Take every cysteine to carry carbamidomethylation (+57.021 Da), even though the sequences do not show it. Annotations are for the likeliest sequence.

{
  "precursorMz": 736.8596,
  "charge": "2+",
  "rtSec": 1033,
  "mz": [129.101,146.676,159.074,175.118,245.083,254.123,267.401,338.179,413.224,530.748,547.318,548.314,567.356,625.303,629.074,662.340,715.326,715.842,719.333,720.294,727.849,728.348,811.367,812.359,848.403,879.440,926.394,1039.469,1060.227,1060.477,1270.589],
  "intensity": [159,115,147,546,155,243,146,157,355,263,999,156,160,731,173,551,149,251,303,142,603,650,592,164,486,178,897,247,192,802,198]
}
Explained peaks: y1 (175.118) | y5 (547.318) | y6 (662.340) | y8 (848.403) | y10 (1060.477) | y10++ (530.748) | b5 (413.224) | b7 (625.303) | b9 (811.367) | b10 (926.394) | b11 (1039.469) | parent-H2O++ (727.849) | parent-NH3++ (728.348) | internal-SA (159.074)
Sequences that fit:
1. AAGGRPDADDLTSAR 0.90
Formula: C58H97N21O24; Theoretical neutral mass: 1471.7015 Da; Share of listed intensity explained: 72%; Backbone bonds with an ion: 6 of 14; Taxon: Caenorhabditis elegans; Observed mass: 1471.705 Da; Residues the ladder does not order: A1-R5, P6-D7, A8-D9, T12-A14

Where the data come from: The sample is from Caenorhabditis elegans. Sample details: material: embryos; treatment: heat stress (26 °C); extract: GFP-Trap immunoprecipitation. The peptides result from digestion with trypsin. Fragmentation: HCD; instrument: Orbitrap Exploris 480.